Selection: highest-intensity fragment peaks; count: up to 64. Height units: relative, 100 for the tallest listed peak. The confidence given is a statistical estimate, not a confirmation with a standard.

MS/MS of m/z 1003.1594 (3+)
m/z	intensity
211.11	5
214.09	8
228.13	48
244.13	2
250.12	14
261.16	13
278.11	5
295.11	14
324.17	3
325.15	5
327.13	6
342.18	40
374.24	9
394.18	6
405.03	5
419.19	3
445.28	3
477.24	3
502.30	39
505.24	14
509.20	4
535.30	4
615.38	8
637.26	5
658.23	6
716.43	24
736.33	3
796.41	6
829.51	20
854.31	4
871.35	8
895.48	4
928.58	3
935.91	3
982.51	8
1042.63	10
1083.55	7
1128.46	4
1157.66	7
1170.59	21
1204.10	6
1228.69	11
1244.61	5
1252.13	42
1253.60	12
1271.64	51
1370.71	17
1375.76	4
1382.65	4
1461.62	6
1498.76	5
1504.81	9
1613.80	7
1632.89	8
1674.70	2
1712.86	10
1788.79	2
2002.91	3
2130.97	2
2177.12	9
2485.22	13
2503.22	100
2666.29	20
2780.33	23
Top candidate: NINYPNDSEDNVKEFADNVITIGAINK
Confidence in the match: 99%
Lower-ranked matches: none
Chemical formula: C130H203N35O47
Calculated monoisotopic mass: 3006.4571 Da
Share of listed intensity explained: 68%
Cleavages seen: 18 of 26
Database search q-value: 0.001
From protein: Subtilase family protein (SAMN05444388_101751, A0A1M5H8U8)
Observed mass: 3006.456 Da
Assignments: 211.11 is b_2-NH3; 228.13 is b_2; 244.13 is y_2-NH3; 250.12 is NY-CO internal; 261.16 is y_2; 278.11 is NY internal; 324.17 is b_3-H2O; 325.15 is b_3-NH3; 327.13 is PND internal; 342.18 is b_3; 374.24 is y_3; 445.28 is y_4; 502.30 is y_5; 505.24 is b_4; 615.38 is y_6; 658.23 is PNDSED internal; 716.43 is y_7; 829.51 is y_8; 928.58 is y_9; 1042.63 is y_10; 1157.66 is y_11; 1228.69 is y_12; 1252.13 is y_23(2+); 1375.76 is y_13; 1504.81 is y_14; 1632.89 is y_15; 2177.12 is y_20; 2485.22 is y_23-H2O; 2503.22 is y_23; 2666.29 is y_24; 2780.33 is y_25

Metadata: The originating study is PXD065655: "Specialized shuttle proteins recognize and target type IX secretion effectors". The sample is from Flavobacterium johnsoniae. Recorded for this sample: strain: CJ1827 (streptomycin-resistant derivative of ATCC 17061); material: cell lysate; medium: Casitone Yeast Extract (CYE); extract: anti-GFP co-immunoprecipitation after DSSO cross-linking. The proteins underwent trypsin digestion. MS instrument: Q Exactive Plus. These are deconvoluted peaks, so an ion of higher charge, the precursor included, can appear at its 1+ m/z.